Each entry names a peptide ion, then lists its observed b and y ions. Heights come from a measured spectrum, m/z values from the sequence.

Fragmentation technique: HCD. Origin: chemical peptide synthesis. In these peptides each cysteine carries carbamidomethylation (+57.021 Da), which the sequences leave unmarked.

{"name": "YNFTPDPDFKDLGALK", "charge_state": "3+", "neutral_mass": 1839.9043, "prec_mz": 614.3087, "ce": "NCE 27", "data": {"147.113": [4, "y1"], "260.197": [2, "y2"], "278.114": [44, "b2"], "388.255": [1, "y4"], "425.182": [8, "b3"], "446.269": [10, "y8^2"], "501.340": [7, "y5"], "503.782": [1, "y9^2"], "526.230": [5, "b4"], "552.308": [76, "y10^2"], "609.822": [7, "y11^2"], "616.366": [4, "y6"], "658.348": [100, "y12^2"], "708.872": [39, "y13^2"], "744.461": [3, "y7"], "782.406": [30, "y14^2"], "839.428": [10, "y15^2"], "891.530": [4, "y8"], "1006.557": [1, "y9"], "1103.609": [10, "y10"], "1218.636": [1, "y11"], "1315.689": [6, "y12"]}}

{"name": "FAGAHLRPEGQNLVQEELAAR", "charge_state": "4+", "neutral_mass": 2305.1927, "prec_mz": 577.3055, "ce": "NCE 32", "data": {"175.119": [6, "y1"], "215.642": [1, "y4^2"], "219.113": [2, "b2"], "246.156": [4, "y2"], "276.134": [1, "b3"], "317.193": [10, "y3"], "347.171": [1, "b4"], "408.714": [1, "y7^2"], "426.883": [4, "b12^3"], "430.277": [14, "y4"], "484.230": [2, "b5"], "559.320": [14, "y5"], "582.799": [16, "b11^2"], "583.301": [10, "b16^3"], "597.314": [2, "b6"], "626.315": [4, "b17^3"], "639.821": [100, "b12^2"], "688.362": [22, "y6"], "696.363": [48, "b13^2"], "745.897": [13, "b14^2"], "753.415": [4, "b7"], "777.400": [5, "y14^2"], "809.926": [3, "b15^2"], "816.421": [35, "y7"], "874.447": [2, "b16^2"], "915.489": [4, "y8"], "938.969": [1, "b17^2"], "979.511": [1, "b9"], "1278.634": [2, "b12"]}}

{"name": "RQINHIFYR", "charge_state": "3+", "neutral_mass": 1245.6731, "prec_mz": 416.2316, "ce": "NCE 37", "data": {"175.119": [71, "y1"], "285.167": [29, "b2"], "325.180": [16, "b5^2"], "338.182": [25, "y2"], "368.200": [5, "y5^2"], "398.251": [22, "b3"], "485.251": [100, "y3"], "512.294": [93, "b4"], "598.335": [40, "y4"], "649.353": [18, "b5"], "735.394": [4, "y5"]}}

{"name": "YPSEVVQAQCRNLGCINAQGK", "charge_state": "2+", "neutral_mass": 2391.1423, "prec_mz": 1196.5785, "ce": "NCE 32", "data": {"204.134": [33, "y2"], "261.123": [17, "b2"], "332.193": [50, "y3"], "348.155": [17, "b3"], "403.230": [67, "y4"], "477.198": [50, "b4"], "517.273": [83, "y5"], "576.266": [67, "b5"], "630.357": [33, "y6"], "675.335": [33, "b6"], "790.388": [17, "y7"], "803.393": [17, "b7"], "847.409": [50, "y8"], "859.415": [33, "y15^2"], "908.949": [33, "y16^2"], "958.483": [33, "y17^2"], "960.493": [17, "y9"], "1030.986": [50, "b18^2"], "1066.520": [33, "y19^2"], "1074.536": [33, "y10"], "1095.015": [17, "b19^2"], "1115.047": [83, "y20^2"], "1123.526": [17, "b20^2"], "1318.621": [17, "b11"], "1390.668": [50, "y12"], "1432.664": [33, "b12"], "1518.726": [50, "y13"], "1545.748": [67, "b13"], "1589.764": [100, "y14"], "1602.769": [33, "b14"], "1717.822": [83, "y15"], "1762.800": [17, "b15"], "1816.891": [50, "y16"], "1875.884": [33, "b16"], "1989.927": [33, "b17"]}}

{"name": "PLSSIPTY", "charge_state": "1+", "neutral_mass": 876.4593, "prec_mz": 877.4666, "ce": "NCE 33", "data": {"211.144": [58, "b2"], "283.129": [20, "y2"], "298.176": [65, "b3"], "380.182": [83, "y3"], "385.208": [100, "b4"], "493.266": [8, "y4"], "498.292": [18, "b5"], "595.345": [3, "b6"], "696.393": [2, "b7"]}}

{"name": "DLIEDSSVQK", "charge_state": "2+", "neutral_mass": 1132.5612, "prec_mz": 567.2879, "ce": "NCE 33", "data": {"147.113": [8, "y1"], "229.118": [74, "b2"], "275.171": [22, "y2"], "342.202": [9, "b3"], "374.240": [7, "y3"], "453.232": [6, "y8^2"], "461.272": [7, "y4"], "471.245": [1, "b4"], "548.304": [23, "y5"], "663.331": [49, "y6"], "792.373": [100, "y7"], "905.457": [48, "y8"]}}

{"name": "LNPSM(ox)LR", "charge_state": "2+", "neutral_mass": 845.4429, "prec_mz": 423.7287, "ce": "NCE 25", "data": {"175.119": [1, "y1"], "228.134": [29, "b2"], "288.203": [2, "y2"], "310.165": [66, "y5^2"], "367.187": [4, "y6^2"], "435.238": [2, "y3"], "522.270": [6, "y4"], "619.323": [100, "y5"], "733.366": [4, "y6"]}}

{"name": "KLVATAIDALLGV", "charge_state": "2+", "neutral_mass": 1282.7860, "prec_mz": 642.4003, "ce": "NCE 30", "data": {"118.086": [11, "y1"], "175.108": [32, "y2"], "288.192": [23, "y3"], "341.255": [5, "b3"], "401.276": [4, "y4"], "406.747": [13, "b8^2"], "412.292": [5, "b4"], "442.266": [24, "b9^2"], "498.808": [6, "b10^2"], "513.340": [4, "b5"], "584.377": [7, "b6"], "697.461": [10, "b7"], "812.488": [14, "b8"], "883.525": [80, "b9"], "996.609": [100, "b10"], "1109.693": [12, "b11"], "1166.714": [6, "b12"]}}

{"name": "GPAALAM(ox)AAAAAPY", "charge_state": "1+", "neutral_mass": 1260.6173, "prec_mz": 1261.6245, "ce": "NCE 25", "data": {"410.240": [1, "b5"], "481.277": [4, "b6"], "628.312": [5, "b7"], "699.349": [10, "b8"], "770.387": [18, "b9"], "781.355": [1, "y8"], "841.424": [26, "b10"], "912.461": [49, "b11"], "965.476": [8, "y10"], "983.498": [100, "b12"], "1080.551": [2, "b13"]}}

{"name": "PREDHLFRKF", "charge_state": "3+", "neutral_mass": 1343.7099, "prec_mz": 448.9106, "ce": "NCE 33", "data": {"166.086": [9, "y1"], "249.619": [13, "b4^2"], "254.161": [9, "b2"], "294.181": [8, "y2"], "299.179": [2, "y4^2"], "318.148": [77, "b5^2"], "355.721": [16, "y5^2"], "374.690": [14, "b6^2"], "383.204": [7, "b3"], "424.250": [25, "y6^2"], "448.225": [2, "b7^2"], "450.282": [22, "y3"], "481.764": [3, "y7^2"], "498.231": [94, "b4"], "526.275": [5, "b8^2"], "546.285": [1, "y8^2"], "590.323": [8, "b9^2"], "597.351": [100, "y4"], "624.336": [2, "y9^2"], "635.290": [59, "b5"], "710.435": [47, "y5"], "748.374": [2, "b6"], "847.494": [1, "y6"]}}

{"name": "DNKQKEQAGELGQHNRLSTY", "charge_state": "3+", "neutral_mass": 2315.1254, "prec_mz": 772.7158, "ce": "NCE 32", "data": {"182.081": [32, "y1"], "230.077": [17, "b2"], "283.129": [33, "y2"], "358.172": [25, "b3"], "370.161": [7, "y3"], "436.217": [5, "b7^2"], "445.728": [48, "y7^2"], "486.231": [44, "b4"], "500.246": [7, "b9^2"], "509.757": [4, "y8^2"], "538.268": [32, "y9^2"], "564.768": [19, "b10^2"], "594.810": [53, "y10^2"], "614.326": [8, "b5"], "621.310": [13, "b11^2"], "639.346": [20, "y5"], "649.820": [7, "b12^2"], "659.331": [7, "y11^2"], "687.842": [25, "y12^2"], "713.850": [4, "b13^2"], "723.360": [33, "y13^2"], "743.368": [12, "b6"], "753.389": [79, "y6"], "782.379": [11, "b14^2"], "787.390": [17, "y14^2"], "839.401": [8, "b15^2"], "851.911": [43, "y15^2"], "871.427": [11, "b7"], "890.448": [73, "y7"], "915.958": [100, "y16^2"], "917.451": [11, "b16^2"], "942.464": [11, "b8"], "973.993": [5, "b17^2"], "979.988": [40, "y17^2"], "999.485": [5, "b9"], "1017.509": [12, "b18^2"], "1018.506": [28, "y8"], "1044.035": [12, "y18^2"], "1068.033": [7, "b19^2"], "1075.528": [75, "y9"], "1128.528": [13, "b10"], "1188.612": [24, "y10"], "1298.634": [4, "b12"], "1317.655": [4, "y11"], "1374.676": [11, "y12"], "1445.713": [5, "y13"]}}